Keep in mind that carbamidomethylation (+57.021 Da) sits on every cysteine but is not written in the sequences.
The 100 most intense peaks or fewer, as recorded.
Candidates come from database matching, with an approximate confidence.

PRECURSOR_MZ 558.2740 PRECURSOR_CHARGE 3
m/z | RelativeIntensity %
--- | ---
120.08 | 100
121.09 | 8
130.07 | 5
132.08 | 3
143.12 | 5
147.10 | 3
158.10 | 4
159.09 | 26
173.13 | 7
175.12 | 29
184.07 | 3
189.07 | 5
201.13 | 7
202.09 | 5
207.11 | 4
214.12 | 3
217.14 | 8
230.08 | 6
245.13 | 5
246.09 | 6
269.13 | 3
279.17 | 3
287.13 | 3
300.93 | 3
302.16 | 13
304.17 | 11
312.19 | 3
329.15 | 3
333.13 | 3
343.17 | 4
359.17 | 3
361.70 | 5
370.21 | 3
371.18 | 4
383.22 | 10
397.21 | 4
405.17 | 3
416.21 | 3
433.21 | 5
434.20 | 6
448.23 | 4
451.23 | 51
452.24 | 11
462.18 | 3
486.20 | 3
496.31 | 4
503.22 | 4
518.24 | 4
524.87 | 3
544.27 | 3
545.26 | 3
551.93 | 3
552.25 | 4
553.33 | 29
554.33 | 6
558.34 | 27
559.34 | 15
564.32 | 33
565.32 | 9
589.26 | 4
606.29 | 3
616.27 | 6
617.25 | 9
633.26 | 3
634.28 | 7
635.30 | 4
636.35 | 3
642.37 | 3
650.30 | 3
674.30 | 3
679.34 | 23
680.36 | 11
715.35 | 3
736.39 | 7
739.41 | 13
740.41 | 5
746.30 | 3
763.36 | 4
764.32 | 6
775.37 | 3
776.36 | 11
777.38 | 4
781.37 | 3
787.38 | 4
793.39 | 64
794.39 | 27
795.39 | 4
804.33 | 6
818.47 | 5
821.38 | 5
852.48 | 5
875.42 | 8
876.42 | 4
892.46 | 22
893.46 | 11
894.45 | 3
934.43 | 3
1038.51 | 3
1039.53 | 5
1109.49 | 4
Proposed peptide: MGIMNSFVNDIFER
Confidence in the match: 0.99
Close rivals: none close
Chemical formula: C73H113N19O22S2 | Precursor mass error: +15.1 ppm | Intensity explained: 62% | Bonds covered: 10 of 13 | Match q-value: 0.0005 | Measured neutral mass: 1671.800 Da | Specificity: one end was not made by the enzyme
Ions assigned: 120.08 (imm F); 121.09 (imm F iso1); 158.10 (y1-NH3); 175.12 (y1); 184.07 (internal-NS-H2O); 189.07 (b2); 202.09 (internal-NS); 214.12 (internal-VN); 217.14 (internal-IM-CO); 230.08 (internal-ND); 245.13 (internal-IM); 246.09 (internal-MN); 287.13 (y2-NH3); 302.16 (b3); 304.17 (y2); 329.15 (internal-VND); 333.13 (internal-MNS); 343.17 (internal-NDI); 434.20 (y3-NH3); 451.23 (y3); 452.24 (y3 iso1); 564.32 (y4); 565.32 (y4 iso1); 616.27 (b6-H2O); 617.25 (b6-NH3); 634.28 (b6); 679.34 (y5); 764.32 (b7-NH3); 775.37 (y6-H2O); 776.36 (y6-NH3); 793.39 (y6); 794.39 (y6 iso1); 795.39 (y6 iso2); 875.42 (y7-NH3); 876.42 (y7-NH3 iso1); 892.46 (y7); 893.46 (y7 iso1); 1039.53 (y8); 1109.49 (b10)

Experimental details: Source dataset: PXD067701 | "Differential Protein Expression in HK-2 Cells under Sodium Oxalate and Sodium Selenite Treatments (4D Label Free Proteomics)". Biological source: Homo sapiens. Sample details: strain: HK-2; material: cells. The enzyme used for digestion was trypsin. Tandem mass spectra were obtained on Q Exactive by means of HCD fragmentation.